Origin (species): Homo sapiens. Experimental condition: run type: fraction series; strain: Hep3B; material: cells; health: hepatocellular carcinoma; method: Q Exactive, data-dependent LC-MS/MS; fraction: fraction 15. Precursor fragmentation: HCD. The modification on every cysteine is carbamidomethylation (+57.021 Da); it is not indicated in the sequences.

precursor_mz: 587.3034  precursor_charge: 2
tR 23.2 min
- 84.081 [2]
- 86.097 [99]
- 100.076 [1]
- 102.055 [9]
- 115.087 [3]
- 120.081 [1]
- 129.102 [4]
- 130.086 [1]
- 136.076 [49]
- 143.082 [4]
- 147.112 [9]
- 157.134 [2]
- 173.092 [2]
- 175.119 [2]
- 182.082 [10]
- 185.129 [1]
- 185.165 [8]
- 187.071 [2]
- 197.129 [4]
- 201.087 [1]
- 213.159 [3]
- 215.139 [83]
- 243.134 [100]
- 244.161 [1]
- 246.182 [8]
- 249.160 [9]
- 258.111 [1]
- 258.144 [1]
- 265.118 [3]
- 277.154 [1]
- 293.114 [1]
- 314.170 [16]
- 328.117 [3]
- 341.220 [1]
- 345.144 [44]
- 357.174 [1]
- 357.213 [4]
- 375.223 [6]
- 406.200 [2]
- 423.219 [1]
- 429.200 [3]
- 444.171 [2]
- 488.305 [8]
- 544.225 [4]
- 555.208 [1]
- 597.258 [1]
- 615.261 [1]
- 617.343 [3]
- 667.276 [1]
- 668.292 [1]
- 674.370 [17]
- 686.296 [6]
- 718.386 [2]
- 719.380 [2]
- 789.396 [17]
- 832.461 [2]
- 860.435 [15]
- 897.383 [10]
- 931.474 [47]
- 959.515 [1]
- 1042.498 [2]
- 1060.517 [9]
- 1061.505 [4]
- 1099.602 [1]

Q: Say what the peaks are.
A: imm K-NH3 (84.081), imm L/I (86.097), imm E (102.055), AA-CO internal (115.087), y1-H2O (129.102), y1-NH3 (130.086), AA internal (143.082), y1 (147.112), EA-CO internal (173.092), AN(+0.98) internal (187.071), EA internal (201.087), a2 (215.139), b2 (243.134), y2 (246.182), b3 (314.170), y3-H2O (357.213), y3 (375.223), GELE internal (429.200), y4 (488.305), y5 (617.343), b7-H2O (668.292), y6 (674.370), b7 (686.296), y7 (789.396), y8 (860.435), y9 (931.474), y10-H2O (1042.498), y10 (1060.517)

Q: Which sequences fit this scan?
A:
  LEAAN(+0.98)GELEVK | 99%

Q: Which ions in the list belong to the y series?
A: y1, y2, y3, y4, y5, y6, y7, y8, y9 and y10.

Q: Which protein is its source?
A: Keratin, type I cytoskeletal 19 (KRT19, P08727), residues 101 to 111.

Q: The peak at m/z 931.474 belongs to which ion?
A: m/z 931.474 = y9; the last 9 residues (AANGELEVK), charge 1+.